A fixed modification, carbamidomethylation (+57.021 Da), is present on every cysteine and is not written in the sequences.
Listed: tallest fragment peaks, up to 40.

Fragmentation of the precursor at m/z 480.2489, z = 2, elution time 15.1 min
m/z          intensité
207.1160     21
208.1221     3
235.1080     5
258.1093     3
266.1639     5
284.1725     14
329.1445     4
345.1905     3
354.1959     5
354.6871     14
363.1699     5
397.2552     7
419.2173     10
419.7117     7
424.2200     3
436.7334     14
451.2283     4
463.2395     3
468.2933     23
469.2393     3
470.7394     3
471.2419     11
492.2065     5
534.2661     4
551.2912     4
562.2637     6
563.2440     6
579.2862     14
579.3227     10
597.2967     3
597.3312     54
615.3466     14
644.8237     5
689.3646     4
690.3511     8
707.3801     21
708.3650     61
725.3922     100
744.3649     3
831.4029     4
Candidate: SFQEALHK
Confidence: 0.99
Not ruled out: nothing close
Formula: C43H66N12O13 | Monoisotopic mass: 958.4872 Da | Precursor error: -4.1 ppm | Matched intensity: 78% | Bond coverage: 6 of 7 | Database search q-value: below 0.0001
Peak annotations: y6 725.3922, y6-NH3 708.3650, y5 597.3312, y4 468.2933, a2 207.1160, y6-H2O 707.3801, y7 2+ 436.7334, y2 284.1725, y6-NH3 2+ 354.6871, prec-H2O 2+ 471.2419, y5-H2O 579.3227, y3 397.2552, b5 563.2440, y6-H2O 2+ 354.1959, b3 363.1699, b2 235.1080, b4 492.2065, internal QEA 329.1445, internal EALH 451.2283, internal QE 258.1093

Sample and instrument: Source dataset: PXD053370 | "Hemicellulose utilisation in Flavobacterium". Organism(s): Flavobacterium sp. F52. The sample: material: whole cells; medium: minimal A medium with glucose. Digested with trypsin. Tandem mass spectra were obtained on Orbitrap Fusion.